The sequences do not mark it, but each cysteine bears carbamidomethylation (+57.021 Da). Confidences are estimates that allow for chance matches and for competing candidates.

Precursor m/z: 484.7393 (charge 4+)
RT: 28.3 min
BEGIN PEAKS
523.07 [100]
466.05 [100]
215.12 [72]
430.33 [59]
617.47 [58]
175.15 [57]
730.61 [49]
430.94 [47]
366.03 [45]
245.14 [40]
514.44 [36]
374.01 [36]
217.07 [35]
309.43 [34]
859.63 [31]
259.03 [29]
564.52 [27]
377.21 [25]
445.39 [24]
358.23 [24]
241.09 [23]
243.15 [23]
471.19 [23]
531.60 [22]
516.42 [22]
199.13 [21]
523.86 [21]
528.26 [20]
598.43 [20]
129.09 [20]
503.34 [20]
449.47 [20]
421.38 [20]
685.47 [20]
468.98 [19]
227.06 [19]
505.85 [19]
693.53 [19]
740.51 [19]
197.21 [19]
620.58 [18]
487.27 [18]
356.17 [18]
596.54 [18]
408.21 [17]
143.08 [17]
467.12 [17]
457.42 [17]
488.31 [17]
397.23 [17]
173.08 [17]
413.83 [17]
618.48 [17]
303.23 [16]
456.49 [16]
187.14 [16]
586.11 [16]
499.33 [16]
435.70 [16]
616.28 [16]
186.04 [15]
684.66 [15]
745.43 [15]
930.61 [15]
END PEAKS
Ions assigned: 175.15 is y(1) +R | 303.23 is y(2) +K | 445.39 is y(3) +K[Methyl] | 516.42 is y(4) +A | 617.47 is y(5) +T | 309.43 is y(5)^2 | 730.61 is y(6) +L | 366.03 is y(6)^2 | 859.63 is y(7) +E | 430.33 is y(7)^2 | 930.61 is y(8) +A | 466.05 is y(8)^2 | 523.07 is y(9)^2 +N | 596.54 is y(10)^2 +M[Oxidation] | 243.15 is b(2) +LE | 358.23 is b(3) +D | 487.27 is b(4) +E | 616.28 is b(5) +E | 745.43 is b(6) +E | 215.12 is a(2) | 618.48 is y(5) isotope
First choice: LEDEEEM[Oxidation]NAELTAK[Methyl]KR (probable); alternatively LEDEEEM[Oxidation]NAELTAKK[Methyl]R (outside chance)
Monoisotopic mass: 1934.9255 Da
Precursor mass error: +1.3 ppm
Explained intensity: 47%
Bonds covered: 14 of 15
Neutral mass: 1934.928 Da

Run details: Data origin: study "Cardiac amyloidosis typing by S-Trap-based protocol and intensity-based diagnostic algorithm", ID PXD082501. The analysed material came from Homo sapiens. Conditions of this sample: material: endomyocardial biopsy, amyloid-rich microdissected area; clinical group: cardiac amyloidosis; extract: S-Trap tryptic digest. Proteins were digested with trypsin. The measurements used Orbitrap Fusion as the mass spectrometer and HCD for fragmentation. Fragments were measured at unit resolution, so match them within 0.5 m/z.